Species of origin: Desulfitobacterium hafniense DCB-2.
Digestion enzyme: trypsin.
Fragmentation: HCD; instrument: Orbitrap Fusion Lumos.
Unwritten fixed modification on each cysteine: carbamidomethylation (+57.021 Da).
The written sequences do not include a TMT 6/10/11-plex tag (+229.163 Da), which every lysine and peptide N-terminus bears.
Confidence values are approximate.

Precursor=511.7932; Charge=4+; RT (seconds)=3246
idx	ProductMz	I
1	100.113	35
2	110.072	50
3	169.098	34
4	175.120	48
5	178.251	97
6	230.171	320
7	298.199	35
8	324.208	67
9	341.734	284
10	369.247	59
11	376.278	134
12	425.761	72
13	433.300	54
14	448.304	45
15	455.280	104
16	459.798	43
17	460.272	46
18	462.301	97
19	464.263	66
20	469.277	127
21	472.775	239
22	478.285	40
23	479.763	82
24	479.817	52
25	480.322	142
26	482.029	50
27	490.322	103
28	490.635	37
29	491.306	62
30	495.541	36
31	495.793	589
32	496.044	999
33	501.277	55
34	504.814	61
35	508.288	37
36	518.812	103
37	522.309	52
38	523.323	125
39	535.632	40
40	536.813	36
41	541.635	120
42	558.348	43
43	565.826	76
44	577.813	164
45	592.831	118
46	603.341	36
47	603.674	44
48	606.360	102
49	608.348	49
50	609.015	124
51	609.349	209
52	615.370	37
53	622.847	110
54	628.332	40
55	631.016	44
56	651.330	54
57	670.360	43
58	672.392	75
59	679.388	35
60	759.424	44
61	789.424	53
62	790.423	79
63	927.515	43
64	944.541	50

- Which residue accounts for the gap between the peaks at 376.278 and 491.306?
  Observed difference: 115.028. Matching residue: aspartate (D). Residue mass: 115.027.

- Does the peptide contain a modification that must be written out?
  Yes, report oxidation on M4.

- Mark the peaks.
  376.278 [y1 +K], 491.306 [y2 +D], 324.208 [y3 2+ +R], 944.541 [y6 +PAE], 472.775 [y6 2+], 522.309 [y7 2+ +V], 565.826 [y8 2+ +S], 622.847 [y9 2+ +N], 679.388 [y10 2+ +I], 501.277 [b7 2+], 759.424 [y4-NH3], 927.515 [y6-NH3], 464.263 [y6-NH3 2+], 523.323 [b3-NH3], 670.360 [b4-NH3], 495.793 [precursor-CH4SO 4+], 230.171 [cleaved tag], 496.044 [precursor-CH4SO 4+ M+1]

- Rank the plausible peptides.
  RPGM(ox)INSVPAERDK, probability 99%